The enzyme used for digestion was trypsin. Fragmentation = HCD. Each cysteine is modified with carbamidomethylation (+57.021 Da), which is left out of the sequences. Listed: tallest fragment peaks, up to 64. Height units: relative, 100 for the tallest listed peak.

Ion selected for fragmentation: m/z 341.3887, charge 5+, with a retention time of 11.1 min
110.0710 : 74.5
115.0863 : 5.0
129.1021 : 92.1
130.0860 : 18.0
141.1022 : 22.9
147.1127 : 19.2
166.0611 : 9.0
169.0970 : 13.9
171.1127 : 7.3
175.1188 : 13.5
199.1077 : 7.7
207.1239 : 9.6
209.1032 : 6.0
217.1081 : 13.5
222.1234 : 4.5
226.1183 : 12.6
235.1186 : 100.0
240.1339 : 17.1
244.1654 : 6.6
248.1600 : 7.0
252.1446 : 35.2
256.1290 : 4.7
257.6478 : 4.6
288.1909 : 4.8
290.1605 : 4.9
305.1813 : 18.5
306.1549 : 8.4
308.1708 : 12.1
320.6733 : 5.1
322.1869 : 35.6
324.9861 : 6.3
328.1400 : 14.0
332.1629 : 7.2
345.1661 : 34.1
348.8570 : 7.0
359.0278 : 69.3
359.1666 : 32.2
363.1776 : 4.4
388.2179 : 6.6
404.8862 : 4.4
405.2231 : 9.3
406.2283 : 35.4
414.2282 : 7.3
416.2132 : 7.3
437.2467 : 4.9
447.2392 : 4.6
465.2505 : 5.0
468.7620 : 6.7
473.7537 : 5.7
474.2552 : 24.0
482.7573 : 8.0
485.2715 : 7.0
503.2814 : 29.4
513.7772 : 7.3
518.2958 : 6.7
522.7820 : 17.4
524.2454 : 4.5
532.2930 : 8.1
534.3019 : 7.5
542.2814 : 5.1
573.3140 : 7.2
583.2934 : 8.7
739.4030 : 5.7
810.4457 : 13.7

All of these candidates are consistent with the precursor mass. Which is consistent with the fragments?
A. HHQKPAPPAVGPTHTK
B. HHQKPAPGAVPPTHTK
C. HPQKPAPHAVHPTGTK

Answer: C

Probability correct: 99%
Fragment ions:
147.1127	y1+
248.1600	y2+
305.1813	y3+
406.2283	y4+
503.2814	y5+
252.1446	y5++
320.6733	y6++
739.4030	y7+
810.4457	y8+
474.2552	y9++
522.7820	y10++
348.8570	y10+++
404.8862	y12+++
235.1186	b2+
363.1776	b3+
447.2392	b8++
482.7573	b9++
532.2930	b10++
129.1021	y1-H2O+
130.0860	y1-NH3+
388.2179	y4-H2O+
485.2715	y5-H2O+
465.2505	y9-H2O++
513.7772	y10-H2O++
217.1081	b2-H2O+
345.1661	b3-H2O+
473.7537	b9-H2O++
207.1239	a2+
141.1022	int. PA-CO
169.0970	int. PA
171.1127	int. AV
199.1077	int. PT
209.1032	int. HA
226.1183	int. PQ
256.1290	int. PTG
306.1549	int. APH
308.1708	int. HAV
405.2231	int. PHAV
542.2814	int. PHAVH
573.3140	int. PAPHAV
110.0710	imm H